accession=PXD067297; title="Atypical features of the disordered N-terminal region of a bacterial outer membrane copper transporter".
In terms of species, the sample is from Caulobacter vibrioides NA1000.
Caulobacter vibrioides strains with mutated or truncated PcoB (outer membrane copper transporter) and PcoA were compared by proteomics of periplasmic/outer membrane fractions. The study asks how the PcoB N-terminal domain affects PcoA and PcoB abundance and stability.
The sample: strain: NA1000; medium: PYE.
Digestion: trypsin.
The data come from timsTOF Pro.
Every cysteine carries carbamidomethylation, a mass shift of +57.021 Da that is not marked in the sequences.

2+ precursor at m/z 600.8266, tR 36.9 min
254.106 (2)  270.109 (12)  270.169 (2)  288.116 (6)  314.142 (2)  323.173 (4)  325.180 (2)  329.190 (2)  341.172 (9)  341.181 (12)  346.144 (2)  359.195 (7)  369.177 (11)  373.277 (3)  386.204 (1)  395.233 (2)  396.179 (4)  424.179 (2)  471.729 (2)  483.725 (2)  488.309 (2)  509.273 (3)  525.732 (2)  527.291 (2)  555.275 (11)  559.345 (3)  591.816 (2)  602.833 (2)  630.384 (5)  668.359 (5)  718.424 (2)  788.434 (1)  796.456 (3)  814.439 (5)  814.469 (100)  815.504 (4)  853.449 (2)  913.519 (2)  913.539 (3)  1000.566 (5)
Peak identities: y3 +LLK = 373.277, y4 +D = 488.309, y5 +A = 559.345, y6 +A = 630.384, y8 +PS = 814.469, y9 +V = 913.539, y10 +S = 1000.566, b3 +EAS = 288.116, y8-H2O = 796.456, b3-H2O = 270.109, b4-H2O = 369.177, precursor-H2O++ = 591.816, internal PSAADL = 555.275
Sequence: EASVPSAADLLK (99%)
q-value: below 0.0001 | Protein match: MerR-family transcriptional regulator (CCNA_02822, A0A0H3CAT0) | Position in protein: 22-33 | Organism: Caulobacter vibrioides | Residues whose order the peaks leave open: E1-A2, P5-S6, L10-K12